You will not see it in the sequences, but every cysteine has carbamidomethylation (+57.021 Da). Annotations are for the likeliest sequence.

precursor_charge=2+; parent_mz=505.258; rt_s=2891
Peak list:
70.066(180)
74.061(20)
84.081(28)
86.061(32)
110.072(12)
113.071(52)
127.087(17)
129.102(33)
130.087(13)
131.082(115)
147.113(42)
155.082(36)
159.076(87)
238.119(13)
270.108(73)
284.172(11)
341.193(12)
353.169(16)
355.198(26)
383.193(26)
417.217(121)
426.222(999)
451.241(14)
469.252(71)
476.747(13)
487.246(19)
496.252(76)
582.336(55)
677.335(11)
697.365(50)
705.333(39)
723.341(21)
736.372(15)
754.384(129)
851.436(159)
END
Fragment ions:
147.113: y1
284.172: y2
341.193: y3
469.252: y5
582.336: y6
697.365: y7
754.384: y8
851.436: y9
426.222: y9^2
476.747: y10^2
159.076: b2
129.102: y1-H2O
130.087: y1-NH3
736.372: y8-H2O
417.217: y9-H2O^2
238.119: b3-H2O
131.082: a2
496.252: parent-H2O^2
127.087: internal-PG-CO
155.082: internal-PG
270.108: internal-PGD
383.193: internal-PGDL
70.066: immonium P
74.061: immonium T
84.081: immonium K-NH3
110.072: immonium H
Putative peptide: GTPGDLGAGHK (near certain, 99%)
Modified residues: none | Theoretical neutral mass: 1008.4989 Da | Matched intensity: 91% | Bonds covered: 9 of 10 | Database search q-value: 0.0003 | Residues whose order the peaks leave open: G7-A8

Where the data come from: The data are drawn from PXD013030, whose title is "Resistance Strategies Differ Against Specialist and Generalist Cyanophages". Sample conditions: organism: Synechococcus; treatment: cyanophage infection. The protease here was trypsin. Instrument and fragmentation method: Q Exactive, HCD.